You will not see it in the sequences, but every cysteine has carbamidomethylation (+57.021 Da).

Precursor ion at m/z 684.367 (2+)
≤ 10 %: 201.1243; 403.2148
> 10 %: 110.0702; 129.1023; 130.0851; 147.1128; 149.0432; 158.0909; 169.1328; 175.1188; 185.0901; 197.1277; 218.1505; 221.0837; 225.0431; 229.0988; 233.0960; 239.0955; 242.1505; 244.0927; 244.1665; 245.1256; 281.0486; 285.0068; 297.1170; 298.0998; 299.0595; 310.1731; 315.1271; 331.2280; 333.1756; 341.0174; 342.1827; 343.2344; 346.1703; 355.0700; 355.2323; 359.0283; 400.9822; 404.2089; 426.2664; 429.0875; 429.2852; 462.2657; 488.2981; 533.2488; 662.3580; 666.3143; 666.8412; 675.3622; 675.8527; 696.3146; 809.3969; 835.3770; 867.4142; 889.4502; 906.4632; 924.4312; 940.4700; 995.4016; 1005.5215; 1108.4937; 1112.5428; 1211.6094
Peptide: RVTAYTVDVTSR, probability 99%
Modifications: none
Molecular formula: C58H98N18O20
Theoretical neutral mass: 1366.7205 Da
Share of listed intensity explained: 26%
Cleavages seen: 6 of 11
Precursor neutral mass: 1366.719 Da
Matched peaks: [(675.85, "p-NH3(2+)"), (462.27, "y4"), (906.46, "b8"), (175.12, "y1"), (675.36, "p-H2O(2+)"), (1211.61, "y11"), (1112.54, "y10"), (158.09, "y1-NH3"), (889.45, "b8-NH3"), (245.13, "y2-NH3"), (346.17, "y3-NH3"), (1005.52, "b9"), (940.47, "y8")]
Likely co-fragmented peptide: QDAQDLYEAGEK, charge 2, m/z 683.81; its peaks: y1 147.11, b2 244.09, b3 315.13, y3 333.18, y4 404.21, y6 696.31, y7 809.40, y8 924.43

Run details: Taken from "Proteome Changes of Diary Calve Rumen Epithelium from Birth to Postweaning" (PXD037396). Derived from Bos taurus. Protein cleavage by trypsin. Spectra were recorded on Q Exactive HF using HCD fragmentation.